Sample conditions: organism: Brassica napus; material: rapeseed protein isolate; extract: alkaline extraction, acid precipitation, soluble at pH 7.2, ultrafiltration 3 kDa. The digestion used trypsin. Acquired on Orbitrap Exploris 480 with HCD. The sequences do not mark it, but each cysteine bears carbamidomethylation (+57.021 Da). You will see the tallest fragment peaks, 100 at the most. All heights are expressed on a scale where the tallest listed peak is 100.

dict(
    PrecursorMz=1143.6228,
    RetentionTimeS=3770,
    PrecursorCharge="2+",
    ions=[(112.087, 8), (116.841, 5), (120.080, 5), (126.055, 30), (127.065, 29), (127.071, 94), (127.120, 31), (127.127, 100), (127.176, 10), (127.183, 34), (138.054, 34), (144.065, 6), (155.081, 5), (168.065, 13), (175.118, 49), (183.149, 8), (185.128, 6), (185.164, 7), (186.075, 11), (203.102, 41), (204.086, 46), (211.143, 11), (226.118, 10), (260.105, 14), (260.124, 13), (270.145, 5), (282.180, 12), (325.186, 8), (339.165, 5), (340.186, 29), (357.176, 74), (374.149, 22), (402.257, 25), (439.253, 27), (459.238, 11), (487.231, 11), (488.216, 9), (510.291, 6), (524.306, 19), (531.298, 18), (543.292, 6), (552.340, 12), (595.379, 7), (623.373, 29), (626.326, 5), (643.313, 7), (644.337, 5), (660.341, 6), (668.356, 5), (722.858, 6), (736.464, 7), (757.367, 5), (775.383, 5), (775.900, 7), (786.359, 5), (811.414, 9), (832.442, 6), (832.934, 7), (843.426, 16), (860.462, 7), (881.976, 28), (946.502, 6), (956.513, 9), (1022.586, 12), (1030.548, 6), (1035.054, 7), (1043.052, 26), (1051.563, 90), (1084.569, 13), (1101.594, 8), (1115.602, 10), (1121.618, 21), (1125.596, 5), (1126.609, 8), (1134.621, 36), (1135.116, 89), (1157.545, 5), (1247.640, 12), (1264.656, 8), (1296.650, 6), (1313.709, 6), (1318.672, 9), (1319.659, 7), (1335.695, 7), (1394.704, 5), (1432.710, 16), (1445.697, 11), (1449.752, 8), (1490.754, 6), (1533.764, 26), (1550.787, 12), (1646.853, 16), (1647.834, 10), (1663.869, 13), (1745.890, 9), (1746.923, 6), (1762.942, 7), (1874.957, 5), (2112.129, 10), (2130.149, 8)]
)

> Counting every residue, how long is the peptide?
Its length is 20 residues.

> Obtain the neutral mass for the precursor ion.
Taking the proton mass 1.00728 off the m/z and then multiplying by 2 gives 2285.231 Da.

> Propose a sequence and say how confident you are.
ALPLEVLTNAYQISLEEARR, firm

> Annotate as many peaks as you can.
112.09 -> imm R-NH3; 175.12 -> y1; 183.15 -> int(LP-CO); 185.13 -> b2; 211.14 -> int(LP); 282.18 -> b3; 340.19 -> int(PLE); 402.26 -> y3; 439.25 -> int(PLEV); 524.31 -> b5; 531.30 -> y4; 552.34 -> int(PLEVL); 595.38 -> a6; 623.37 -> b6; 643.31 -> y5-NH3; 660.34 -> y5; 668.36 -> y11 2+; 736.46 -> b7; 775.90 -> y13 2+; 832.44 -> y14 2+; 843.43 -> y7-NH3; 860.46 -> y7; 881.98 -> y15 2+; 946.50 -> y16 2+; 956.51 -> y8-NH3; 1022.59 -> b10; 1043.05 -> y18-NH3 2+; 1051.56 -> y18 2+; 1084.57 -> y9-NH3; 1101.59 -> y9; 1134.62 -> prec-H2O 2+; 1135.12 -> prec-NH3 2+; 1247.64 -> y10-NH3; 1264.66 -> y10; 1313.71 -> b12; 1318.67 -> y11-NH3; 1335.70 -> y11; 1432.71 -> y12-NH3; 1449.75 -> y12; 1533.76 -> y13-NH3; 1550.79 -> y13; 1646.85 -> y14-NH3; 1663.87 -> y14; 1762.94 -> y15; 1874.96 -> y16-NH3; 2112.13 -> b19

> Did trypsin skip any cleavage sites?
Yes; the enzyme missed 1, after R19.

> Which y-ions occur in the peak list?
y1, y3, y4, y5, y7, y9, y10, y11, y12, y13, y14, y15, y16 and y18.

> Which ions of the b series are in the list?
b2, b3, b5, b6, b7, b10, b12 and b19.